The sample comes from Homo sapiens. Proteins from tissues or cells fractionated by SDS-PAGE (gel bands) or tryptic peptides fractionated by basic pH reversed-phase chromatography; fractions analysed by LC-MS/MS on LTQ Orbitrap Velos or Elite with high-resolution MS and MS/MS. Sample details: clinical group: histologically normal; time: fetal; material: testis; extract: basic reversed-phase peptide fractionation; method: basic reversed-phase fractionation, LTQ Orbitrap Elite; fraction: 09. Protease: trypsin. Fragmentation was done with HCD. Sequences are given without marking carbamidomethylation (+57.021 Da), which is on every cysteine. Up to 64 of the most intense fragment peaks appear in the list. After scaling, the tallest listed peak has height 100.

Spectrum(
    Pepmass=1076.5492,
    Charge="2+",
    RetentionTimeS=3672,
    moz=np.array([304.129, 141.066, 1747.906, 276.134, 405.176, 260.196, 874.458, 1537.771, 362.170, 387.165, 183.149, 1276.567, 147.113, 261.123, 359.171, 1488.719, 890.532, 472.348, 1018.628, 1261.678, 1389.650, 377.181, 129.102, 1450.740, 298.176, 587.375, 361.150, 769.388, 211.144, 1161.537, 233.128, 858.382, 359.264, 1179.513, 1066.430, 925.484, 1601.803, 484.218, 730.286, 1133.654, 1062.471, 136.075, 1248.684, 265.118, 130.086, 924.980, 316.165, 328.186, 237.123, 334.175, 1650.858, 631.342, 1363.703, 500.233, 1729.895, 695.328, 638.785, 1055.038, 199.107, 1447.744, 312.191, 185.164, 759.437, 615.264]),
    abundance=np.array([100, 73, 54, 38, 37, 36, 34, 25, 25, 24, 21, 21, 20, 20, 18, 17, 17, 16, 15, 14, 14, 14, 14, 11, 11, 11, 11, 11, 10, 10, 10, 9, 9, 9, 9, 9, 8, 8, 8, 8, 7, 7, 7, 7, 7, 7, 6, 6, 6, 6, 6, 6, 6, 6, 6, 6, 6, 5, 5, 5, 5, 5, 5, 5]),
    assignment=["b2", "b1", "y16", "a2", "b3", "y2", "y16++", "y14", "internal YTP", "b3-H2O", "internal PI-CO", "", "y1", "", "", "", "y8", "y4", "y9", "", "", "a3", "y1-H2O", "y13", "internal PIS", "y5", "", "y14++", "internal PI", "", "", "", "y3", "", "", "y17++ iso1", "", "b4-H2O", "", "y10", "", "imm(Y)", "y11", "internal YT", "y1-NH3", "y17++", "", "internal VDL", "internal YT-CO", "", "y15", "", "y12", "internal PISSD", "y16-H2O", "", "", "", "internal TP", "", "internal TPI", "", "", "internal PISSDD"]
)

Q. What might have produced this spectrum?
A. (+43.01)-PYTPISSDDDKGFVDLVIK
How sure: 99%

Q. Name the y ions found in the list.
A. y1, y2, y3, y4, y5, y8, y9, y10, y11, y12, y13, y14, y15, y16 and y17.